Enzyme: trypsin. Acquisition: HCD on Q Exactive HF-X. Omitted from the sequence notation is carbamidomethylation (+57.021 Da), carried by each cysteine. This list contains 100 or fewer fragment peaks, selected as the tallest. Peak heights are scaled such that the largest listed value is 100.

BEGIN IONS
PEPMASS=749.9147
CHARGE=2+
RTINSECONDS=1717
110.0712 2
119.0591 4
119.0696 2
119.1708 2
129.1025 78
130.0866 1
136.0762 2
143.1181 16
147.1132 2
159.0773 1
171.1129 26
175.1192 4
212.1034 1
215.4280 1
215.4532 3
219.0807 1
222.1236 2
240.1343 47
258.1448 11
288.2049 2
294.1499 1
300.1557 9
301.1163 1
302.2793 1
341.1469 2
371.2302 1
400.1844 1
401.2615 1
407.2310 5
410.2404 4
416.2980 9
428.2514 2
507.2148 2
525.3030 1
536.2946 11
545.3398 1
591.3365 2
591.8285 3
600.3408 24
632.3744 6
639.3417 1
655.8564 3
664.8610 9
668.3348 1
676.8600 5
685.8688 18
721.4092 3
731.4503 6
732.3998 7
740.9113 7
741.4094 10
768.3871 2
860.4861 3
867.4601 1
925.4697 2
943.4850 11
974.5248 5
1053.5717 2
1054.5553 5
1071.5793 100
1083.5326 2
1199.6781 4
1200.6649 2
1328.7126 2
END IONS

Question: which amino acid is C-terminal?
K, lysine.

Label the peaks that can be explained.
147.1132 -> y1, 416.2980 -> y3, 545.3398 -> y4, 632.3744 -> y5, 731.4503 -> y6, 860.4861 -> y7, 974.5248 -> y8, 1071.5793 -> y9, 536.2946 -> y9^2, 1199.6781 -> y10, 600.3408 -> y10^2, 1328.7126 -> y11, 664.8610 -> y11^2, 721.4092 -> y12^2, 171.1129 -> b2, 300.1557 -> b3, 428.2514 -> b4, 525.3030 -> b5, 639.3417 -> b6, 768.3871 -> b7, 867.4601 -> b8, 1083.5326 -> b10, 676.8600 -> b12^2, 129.1025 -> y1-H2O, 130.0866 -> y1-NH3, 1053.5717 -> y9-H2O, 1054.5553 -> y9-NH3, 591.3365 -> y10-H2O^2, 591.8285 -> y10-NH3^2, 655.8564 -> y11-H2O^2, 410.2404 -> b4-H2O, 143.1181 -> a2, 740.9113 -> precursor-H2O^2, 741.4094 -> precursor-NH3^2, 212.1034 -> internal-PN, 240.1343 -> internal-EK-H2O, 258.1448 -> internal-EK, 341.1469 -> internal-PNE, 371.2302 -> internal-LEK

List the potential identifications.
GLEKPNEVSELRK, secure

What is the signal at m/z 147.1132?
m/z 147.1132 = y1; the last residue (K), charge 1+.

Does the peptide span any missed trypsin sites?
Missed cleavage count: 1; located after R12.